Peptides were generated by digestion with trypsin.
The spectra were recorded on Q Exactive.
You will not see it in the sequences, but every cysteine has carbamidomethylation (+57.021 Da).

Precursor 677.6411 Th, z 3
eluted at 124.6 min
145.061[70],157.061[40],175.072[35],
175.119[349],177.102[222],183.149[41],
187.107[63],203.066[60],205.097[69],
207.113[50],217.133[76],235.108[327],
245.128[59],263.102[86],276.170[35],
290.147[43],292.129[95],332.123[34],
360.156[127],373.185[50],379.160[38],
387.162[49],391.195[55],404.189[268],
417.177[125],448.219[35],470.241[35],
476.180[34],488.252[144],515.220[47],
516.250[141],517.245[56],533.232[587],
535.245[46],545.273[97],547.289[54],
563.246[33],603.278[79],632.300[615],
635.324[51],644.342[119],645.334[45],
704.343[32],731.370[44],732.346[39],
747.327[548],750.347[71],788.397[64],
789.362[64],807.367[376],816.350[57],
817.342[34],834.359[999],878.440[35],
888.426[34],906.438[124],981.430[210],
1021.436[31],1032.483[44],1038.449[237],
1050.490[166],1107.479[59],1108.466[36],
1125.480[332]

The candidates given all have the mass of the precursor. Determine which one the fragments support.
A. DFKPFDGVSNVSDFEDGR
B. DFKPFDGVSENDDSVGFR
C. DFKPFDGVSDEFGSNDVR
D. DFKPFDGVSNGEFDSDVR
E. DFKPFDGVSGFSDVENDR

Answer: E (DFKPFDGVSGFSDVENDR).

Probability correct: 99%
Ions assigned: y7 = 834.359; y5 = 632.300; y4 = 533.232; y6 = 747.327; b7 = 807.367; y1 = 175.119; y10 = 1125.480; a2 = 235.108; y3 = 404.189; y9 = 1038.449; int GF-CO = 177.102; y8 = 981.430; b10 = 1050.490; b4 = 488.252; int PFD = 360.156; int PFDG = 417.177; b8 = 906.438; int SGF = 292.129; b2 = 263.102; int PFDGVS = 603.278; int PF-CO = 217.133; b6 = 750.347; int SG = 145.061; int GF = 205.097; b7-H2O = 789.362; int VS = 187.107; int SD = 203.066; int PF = 245.128; y10-H2O = 1107.479; y7-H2O = 816.350; b3 = 391.195; b5 = 635.324; b3-H2O = 373.185; y3-NH3 = 387.162; y4-H2O = 515.220; b10-H2O = 1032.483; y2 = 290.147; int SGFS = 379.160; int FK = 276.170; int SD-CO = 175.072; b4-H2O = 470.241; a8 = 878.440; b8-H2O = 888.426; y10(2+) = 563.246